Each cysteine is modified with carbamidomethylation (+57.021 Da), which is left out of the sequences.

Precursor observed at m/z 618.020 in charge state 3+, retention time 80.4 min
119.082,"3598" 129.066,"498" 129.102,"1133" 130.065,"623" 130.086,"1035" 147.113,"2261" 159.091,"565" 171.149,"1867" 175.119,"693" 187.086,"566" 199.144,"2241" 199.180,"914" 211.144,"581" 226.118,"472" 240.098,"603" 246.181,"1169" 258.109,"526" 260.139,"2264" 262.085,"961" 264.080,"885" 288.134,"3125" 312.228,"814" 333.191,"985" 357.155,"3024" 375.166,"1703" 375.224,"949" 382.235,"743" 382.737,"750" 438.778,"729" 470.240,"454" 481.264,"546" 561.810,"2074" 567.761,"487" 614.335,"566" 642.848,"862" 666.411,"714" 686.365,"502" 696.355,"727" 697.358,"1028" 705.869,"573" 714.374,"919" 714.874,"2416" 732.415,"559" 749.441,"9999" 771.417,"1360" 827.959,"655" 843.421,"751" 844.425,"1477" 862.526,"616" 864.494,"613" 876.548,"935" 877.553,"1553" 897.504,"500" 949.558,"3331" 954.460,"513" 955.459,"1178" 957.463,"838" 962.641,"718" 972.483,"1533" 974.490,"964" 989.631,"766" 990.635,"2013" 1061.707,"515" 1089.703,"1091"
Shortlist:
1. VVIIGSGPAGHTAAIYLGR	strong
PTMs: none | Chemical formula: C84H138N24O23 | Bond coverage: 5 of 18 | Order not shown by the fragments: G5-H11, T12-G18
Peaks accounted for:
- 171.149: a_2+
- 175.119: y_1+
- 199.144: b_2+
- 312.228: b_3+
- 714.374: y_15++
- 864.494: y_8+

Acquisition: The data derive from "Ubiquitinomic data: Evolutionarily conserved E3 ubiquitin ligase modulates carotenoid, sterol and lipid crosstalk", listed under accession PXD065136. The sample was prepared from Phaffia rhodozyma. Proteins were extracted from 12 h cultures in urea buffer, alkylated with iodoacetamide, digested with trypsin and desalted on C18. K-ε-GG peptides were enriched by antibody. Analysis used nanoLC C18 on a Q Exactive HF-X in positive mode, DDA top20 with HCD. Sample details: strain: CBS 6938; genotype: wild type; material: cells; time: 12 h culture; extract: K-ε-GG ubiquitin remnant peptide enrichment. Protein cleavage by trypsin. Data were collected with HCD fragmentation on Q Exactive HF-X.